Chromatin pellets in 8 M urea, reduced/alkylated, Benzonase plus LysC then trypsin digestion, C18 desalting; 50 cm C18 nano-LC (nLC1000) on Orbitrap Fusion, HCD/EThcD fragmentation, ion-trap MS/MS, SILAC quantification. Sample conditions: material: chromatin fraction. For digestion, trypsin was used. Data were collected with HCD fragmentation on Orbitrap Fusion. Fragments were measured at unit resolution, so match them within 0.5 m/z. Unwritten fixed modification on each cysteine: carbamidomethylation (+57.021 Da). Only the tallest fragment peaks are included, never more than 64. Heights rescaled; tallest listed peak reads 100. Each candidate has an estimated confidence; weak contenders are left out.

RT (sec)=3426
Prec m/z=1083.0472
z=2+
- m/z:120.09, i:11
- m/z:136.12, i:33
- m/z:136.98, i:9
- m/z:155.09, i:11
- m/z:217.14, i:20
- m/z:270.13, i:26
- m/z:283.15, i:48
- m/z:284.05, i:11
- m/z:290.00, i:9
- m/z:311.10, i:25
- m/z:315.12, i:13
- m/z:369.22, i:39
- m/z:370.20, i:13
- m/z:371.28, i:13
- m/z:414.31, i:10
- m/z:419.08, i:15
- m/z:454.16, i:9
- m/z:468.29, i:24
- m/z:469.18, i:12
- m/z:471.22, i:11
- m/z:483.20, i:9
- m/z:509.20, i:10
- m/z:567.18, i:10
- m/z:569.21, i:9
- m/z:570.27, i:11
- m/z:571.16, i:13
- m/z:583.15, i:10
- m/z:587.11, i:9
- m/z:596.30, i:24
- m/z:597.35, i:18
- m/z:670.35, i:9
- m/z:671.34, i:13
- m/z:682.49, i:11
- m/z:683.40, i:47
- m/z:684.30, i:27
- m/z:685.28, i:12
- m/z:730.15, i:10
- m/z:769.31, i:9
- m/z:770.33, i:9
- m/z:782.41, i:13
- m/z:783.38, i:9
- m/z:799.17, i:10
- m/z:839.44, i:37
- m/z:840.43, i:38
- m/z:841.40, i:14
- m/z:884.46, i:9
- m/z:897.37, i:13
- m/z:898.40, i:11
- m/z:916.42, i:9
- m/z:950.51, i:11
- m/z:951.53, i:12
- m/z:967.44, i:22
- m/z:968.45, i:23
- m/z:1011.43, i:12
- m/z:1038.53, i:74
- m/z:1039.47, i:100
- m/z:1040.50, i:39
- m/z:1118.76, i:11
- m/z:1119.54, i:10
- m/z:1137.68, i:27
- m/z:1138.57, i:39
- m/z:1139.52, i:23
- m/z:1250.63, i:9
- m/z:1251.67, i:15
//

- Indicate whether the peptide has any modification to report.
  Yes. To be listed: a heavy SILAC label on K21.

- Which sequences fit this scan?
  YFSESDSVLVAQGVSGAVVDK(+8.01), 99%

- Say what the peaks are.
  120.09,immonium F
155.09,y1
270.13,y2
283.15,a2
311.10,b2
369.22,y3
468.29,y4
509.20,b4-H2O
596.30,y6
683.40,y7
684.30,y7+i
782.41,y8
839.44,y9
884.46,y18^2
897.37,b8-H2O
950.51,y10-NH3
967.44,y10
1038.53,y11
1137.68,y12
1250.63,y13

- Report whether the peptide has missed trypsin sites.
  Zero missed sites.

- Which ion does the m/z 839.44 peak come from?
  The signal at m/z 839.44 is annotated y9: the last 9 residues (GVSGAVVDK), charge 1+.